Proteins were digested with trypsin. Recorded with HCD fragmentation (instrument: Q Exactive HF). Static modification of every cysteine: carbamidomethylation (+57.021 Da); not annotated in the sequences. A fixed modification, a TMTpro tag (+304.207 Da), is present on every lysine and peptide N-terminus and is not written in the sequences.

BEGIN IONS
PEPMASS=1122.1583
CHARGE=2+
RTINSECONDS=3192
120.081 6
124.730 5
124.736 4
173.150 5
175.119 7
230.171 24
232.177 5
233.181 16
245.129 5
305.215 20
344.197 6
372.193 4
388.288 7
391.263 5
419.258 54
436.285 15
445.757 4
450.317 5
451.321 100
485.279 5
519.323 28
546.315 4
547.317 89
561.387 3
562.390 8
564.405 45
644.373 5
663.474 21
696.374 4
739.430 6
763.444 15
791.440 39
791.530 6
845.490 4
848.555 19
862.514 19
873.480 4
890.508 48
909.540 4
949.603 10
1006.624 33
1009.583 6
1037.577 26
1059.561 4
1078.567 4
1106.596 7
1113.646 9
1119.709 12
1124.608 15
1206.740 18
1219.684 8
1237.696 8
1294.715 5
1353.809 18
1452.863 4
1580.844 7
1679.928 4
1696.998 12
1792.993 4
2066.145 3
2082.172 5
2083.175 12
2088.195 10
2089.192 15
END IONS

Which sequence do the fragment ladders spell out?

Converting the precursor at m/z 1122.1583 (2+) to neutral mass gives 2242.302 Da.

y series | from C-terminus | start H2O + H+ (19.018):
y1 451.321: +432.303 = K(+304.21)
y2 564.405: +113.084 = L/I
y3 663.474: +99.069 = V
y4 791.530: +128.056 = Q
y5 848.555: +57.025 = G
y6 949.603: +101.048 = T
y7 1006.624: +57.021 = G
y8 1119.709: +113.085 = L/I
y9 1206.740: +87.031 = S
y10 1353.809: +147.069 = F
y? 1696.998: +343.189 = an open gap
Remainder from the last y ion to MH+: 546.31 = a gap, perhaps N + Q, after taking off the terminal +304.21

Reading from the N-terminal end, the b series starts at a proton (1.007):
b1 419.258: +418.251 = N with the terminal +304.21
b2 547.317: +128.059 = Q
b3 644.373: +97.056 = P
b4 791.440: +147.067 = F
b5 890.508: +99.068 = V
b6 1037.577: +147.069 = F
b7 1124.608: +87.031 = S
b8 1237.696: +113.088 = L/I
b9 1294.715: +57.019 = G
b? 1580.844: +286.129 = an open gap
b? 1792.993: +212.149 = a gap, perhaps L/I + V
(MH+ - H2O) less the final b ion: 432.31 = K(+304.21)

The assignment is NQPFVFSLGTGQVIK, and calculation gives its mass as 2242.297 Da. The masses do not tell L from I, so that choice is not read from the ladders.

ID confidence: 99%
Marked peaks: 120.081: imm(F), 245.129: internal PF, 305.215: tag ion, 344.197: internal PFV, 391.263: a1, 419.258: b1, 451.321: y1, 519.323: a2, 547.317: b2, 564.405: y2, 644.373: b3, 663.474: y3, 763.444: a4, 791.440: b4, 791.530: y4, 848.555: y5, 862.514: a5, 873.480: b5-NH3, 890.508: b5, 949.603: y6, 1006.624: y7, 1009.583: a6, 1037.577: b6, 1106.596: b7-H2O, 1113.646: parent-NH3++, 1119.709: y8, 1124.608: b7, 1206.740: y9, 1219.684: b8-H2O, 1237.696: b8, 1294.715: b9, 1353.809: y10, 1580.844: b12, 1696.998: y13, 1792.993: b14